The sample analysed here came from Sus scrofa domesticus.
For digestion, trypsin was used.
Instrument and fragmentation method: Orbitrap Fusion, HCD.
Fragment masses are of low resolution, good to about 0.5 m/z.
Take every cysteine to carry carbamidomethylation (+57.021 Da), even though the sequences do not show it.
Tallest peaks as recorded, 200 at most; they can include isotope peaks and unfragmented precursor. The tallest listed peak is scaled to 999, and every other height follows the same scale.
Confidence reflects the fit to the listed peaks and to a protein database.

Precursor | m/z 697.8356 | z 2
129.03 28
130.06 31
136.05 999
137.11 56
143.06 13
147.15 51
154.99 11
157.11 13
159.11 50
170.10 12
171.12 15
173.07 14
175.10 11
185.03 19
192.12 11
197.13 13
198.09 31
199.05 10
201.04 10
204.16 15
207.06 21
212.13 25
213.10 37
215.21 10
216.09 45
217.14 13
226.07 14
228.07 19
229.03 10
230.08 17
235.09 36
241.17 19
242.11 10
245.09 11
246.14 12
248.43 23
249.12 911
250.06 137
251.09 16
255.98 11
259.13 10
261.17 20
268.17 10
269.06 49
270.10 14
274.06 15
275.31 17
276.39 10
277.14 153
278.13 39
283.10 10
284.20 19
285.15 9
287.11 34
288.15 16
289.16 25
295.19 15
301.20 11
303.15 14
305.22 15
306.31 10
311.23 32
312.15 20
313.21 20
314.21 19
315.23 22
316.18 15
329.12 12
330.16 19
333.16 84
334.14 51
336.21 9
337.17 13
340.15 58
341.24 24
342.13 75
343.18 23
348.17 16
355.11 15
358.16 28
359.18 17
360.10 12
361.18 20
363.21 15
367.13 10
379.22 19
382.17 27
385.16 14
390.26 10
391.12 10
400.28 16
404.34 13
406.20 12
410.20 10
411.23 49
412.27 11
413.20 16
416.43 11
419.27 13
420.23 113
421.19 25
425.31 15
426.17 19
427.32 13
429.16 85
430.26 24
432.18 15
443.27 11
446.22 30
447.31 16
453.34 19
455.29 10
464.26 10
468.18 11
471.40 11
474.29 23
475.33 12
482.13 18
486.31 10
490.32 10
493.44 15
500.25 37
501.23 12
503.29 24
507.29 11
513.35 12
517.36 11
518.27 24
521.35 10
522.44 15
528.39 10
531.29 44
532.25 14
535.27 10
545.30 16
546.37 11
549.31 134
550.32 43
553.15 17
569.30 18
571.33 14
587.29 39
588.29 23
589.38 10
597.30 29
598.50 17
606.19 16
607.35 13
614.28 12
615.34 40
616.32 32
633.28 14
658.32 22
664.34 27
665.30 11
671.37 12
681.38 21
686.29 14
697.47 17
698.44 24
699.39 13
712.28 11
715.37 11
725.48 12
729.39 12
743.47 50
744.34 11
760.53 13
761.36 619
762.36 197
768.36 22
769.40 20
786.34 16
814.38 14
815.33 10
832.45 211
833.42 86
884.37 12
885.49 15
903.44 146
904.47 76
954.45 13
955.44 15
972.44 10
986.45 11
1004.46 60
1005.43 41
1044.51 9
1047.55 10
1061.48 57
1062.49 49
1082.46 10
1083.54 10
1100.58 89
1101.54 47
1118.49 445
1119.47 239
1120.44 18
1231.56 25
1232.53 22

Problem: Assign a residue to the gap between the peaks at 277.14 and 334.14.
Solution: The spacing of 57.00 matches glycine (G), whose residue mass is 57.02.

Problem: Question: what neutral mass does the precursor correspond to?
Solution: 1393.657 Da, i.e. (m/z − 1.00728) × 2.

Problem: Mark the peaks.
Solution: y1 +K at 147.15, y2 +W at 333.16, y3 +S at 420.23, y4 +E at 549.31, y5 +D at 664.34, y6 +P at 761.36, y7 +A at 832.45, y8 +A at 903.44, y9 +T at 1004.46, y10 +G at 1061.48, y11 +G at 1118.49, y12 +L at 1231.56, b2 +YL at 277.14, b3 +G at 334.14, b11 at 1062.49, y1-H2O at 129.03, y1-NH3 at 130.06, y2-H2O at 315.23, y11-H2O at 1100.58, b5-H2O at 474.29, a2 at 249.12, imm(W) at 159.11, y3 iso1 at 421.19, y4 iso1 at 550.32, y5 iso1 at 665.30, y6 iso1 at 762.36, y7 iso1 at 833.42, y8 iso1 at 904.47, y9 iso1 at 1005.43, y11 iso1 at 1119.47, y12 iso1 at 1232.53

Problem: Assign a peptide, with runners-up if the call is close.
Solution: YLGGTAAPDESWK
ID confidence: 0.99